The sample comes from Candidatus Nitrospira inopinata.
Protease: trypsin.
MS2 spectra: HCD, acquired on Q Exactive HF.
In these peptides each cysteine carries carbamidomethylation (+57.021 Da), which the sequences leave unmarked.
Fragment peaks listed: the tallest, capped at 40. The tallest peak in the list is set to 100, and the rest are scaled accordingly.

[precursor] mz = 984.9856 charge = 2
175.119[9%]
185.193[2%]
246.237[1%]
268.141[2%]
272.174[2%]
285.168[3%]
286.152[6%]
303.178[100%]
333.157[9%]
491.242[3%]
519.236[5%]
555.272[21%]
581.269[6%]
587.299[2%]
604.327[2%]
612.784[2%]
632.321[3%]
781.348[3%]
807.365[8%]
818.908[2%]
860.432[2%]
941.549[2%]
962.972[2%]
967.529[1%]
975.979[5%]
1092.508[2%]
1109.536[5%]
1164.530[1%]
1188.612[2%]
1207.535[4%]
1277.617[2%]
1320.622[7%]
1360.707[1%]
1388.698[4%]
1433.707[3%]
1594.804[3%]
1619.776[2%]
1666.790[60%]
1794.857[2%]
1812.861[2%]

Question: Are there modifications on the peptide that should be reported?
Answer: No, nothing to report.

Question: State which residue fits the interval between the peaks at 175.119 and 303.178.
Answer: The peaks are 128.059 apart, matching glutamine (Q) with residue mass 128.059.

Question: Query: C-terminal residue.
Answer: Arginine, written R.

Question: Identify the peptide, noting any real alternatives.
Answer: FGQWILDTARAEYDQR (99%)

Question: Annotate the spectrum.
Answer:
| m/z | ion |
|---|---|
| 303.178 | y2 |
| 1666.790 | b14 |
| 555.272 | y9++ |
| 333.157 | b3 |
| 175.119 | y1 |
| 1320.622 | y11-NH3 |
| 286.152 | y2-NH3 |
| 581.269 | y4 |
| 975.979 | parent-H2O++ |
| 1109.536 | y9 |
| 519.236 | b4 |
| 1207.535 | y10-NH3 |
| 1388.698 | b12 |
| 1433.707 | y12-NH3 |
| 632.321 | b5 |
| 285.168 | y2-H2O |
| 781.348 | y6 |
| 491.242 | a4 |
| 1092.508 | y9-NH3 |
| 1794.857 | b15 |
| 818.908 | y13++ |
| 604.327 | a5 |
| 612.784 | y10++ |
| 1188.612 | b10 |
| 1619.776 | y13-NH3 |
| 860.432 | b7 |
| 1360.707 | a12 |

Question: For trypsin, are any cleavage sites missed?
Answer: n = 1; after R10.

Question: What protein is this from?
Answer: Protogloblin ApPgb (NITINOP_1476, A0A0S4KPT6), residues 94 to 109.

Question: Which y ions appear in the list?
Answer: y1, y2, y4, y6, y9, y10 and y13.